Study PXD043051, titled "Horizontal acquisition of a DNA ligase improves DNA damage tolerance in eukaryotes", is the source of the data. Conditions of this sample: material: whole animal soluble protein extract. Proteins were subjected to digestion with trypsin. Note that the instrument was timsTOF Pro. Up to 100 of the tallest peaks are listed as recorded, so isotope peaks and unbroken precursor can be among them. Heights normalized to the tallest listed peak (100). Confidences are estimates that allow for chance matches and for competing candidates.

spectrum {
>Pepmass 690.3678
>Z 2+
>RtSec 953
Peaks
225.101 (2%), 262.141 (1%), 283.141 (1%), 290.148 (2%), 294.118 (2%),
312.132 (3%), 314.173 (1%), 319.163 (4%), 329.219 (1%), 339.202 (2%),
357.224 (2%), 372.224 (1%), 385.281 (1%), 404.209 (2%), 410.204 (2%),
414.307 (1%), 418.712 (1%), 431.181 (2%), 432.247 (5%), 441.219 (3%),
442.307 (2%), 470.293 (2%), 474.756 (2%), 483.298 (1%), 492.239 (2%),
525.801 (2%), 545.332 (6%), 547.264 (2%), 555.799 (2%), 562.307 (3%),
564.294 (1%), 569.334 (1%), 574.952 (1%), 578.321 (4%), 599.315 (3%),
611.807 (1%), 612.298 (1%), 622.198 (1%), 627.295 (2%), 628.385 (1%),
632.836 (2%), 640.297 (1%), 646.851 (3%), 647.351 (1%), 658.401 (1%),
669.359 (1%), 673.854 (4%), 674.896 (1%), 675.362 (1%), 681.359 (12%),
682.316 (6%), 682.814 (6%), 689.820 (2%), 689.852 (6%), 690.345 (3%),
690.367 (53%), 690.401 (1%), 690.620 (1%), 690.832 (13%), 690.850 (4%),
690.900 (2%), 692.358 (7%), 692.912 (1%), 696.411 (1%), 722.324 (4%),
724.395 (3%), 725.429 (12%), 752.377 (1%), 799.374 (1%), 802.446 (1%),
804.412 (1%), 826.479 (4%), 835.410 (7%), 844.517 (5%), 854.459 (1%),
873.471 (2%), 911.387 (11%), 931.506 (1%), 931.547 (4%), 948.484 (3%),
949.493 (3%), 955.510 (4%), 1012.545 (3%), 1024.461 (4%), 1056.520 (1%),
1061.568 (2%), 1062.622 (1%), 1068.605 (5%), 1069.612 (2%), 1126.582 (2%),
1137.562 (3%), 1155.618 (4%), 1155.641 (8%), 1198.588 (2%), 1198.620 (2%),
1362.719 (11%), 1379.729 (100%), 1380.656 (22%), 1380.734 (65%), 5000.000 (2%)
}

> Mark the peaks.
b2 = 225.101, y2 = 262.141, b3-H2O = 294.118, b3 = 312.132, y3 = 319.163, b4-H2O = 431.181, y4 = 432.247, b9 2+ = 474.756, y10-H2O 2+ = 525.801, y5 = 545.332, y11 2+ = 578.321, y12 2+ = 646.851, y12 2+ M+1 = 647.351, y6 = 658.401, prec-H2O 2+ = 681.359, prec 2+ = 690.367, b7 = 722.324, b8 = 835.410, y8 = 844.517, y9 = 931.547, b9 = 948.484, b9 M+1 = 949.493, b10 = 1061.568, y10 = 1068.605, y10 M+1 = 1069.612, y11 = 1155.641, prec = 1379.729, prec M+1 = 1380.734

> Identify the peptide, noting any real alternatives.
{"SHSHSSVILIGDK": "99%"}

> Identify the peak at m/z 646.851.
The signal at m/z 646.851 corresponds to y12 2+, namely the last 12 residues (HSHSSVILIGDK), charge 2+.

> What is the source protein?
RING-type E3 ubiquitin transferase (EDS130_LOCUS20589, A0A814PYY5, Adineta ricciae), residues 15 to 27 (other genes whose proteins hold it: 3).

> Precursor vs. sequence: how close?
Referenced to the computed m/z of 690.3675, the error is +0.4 ppm.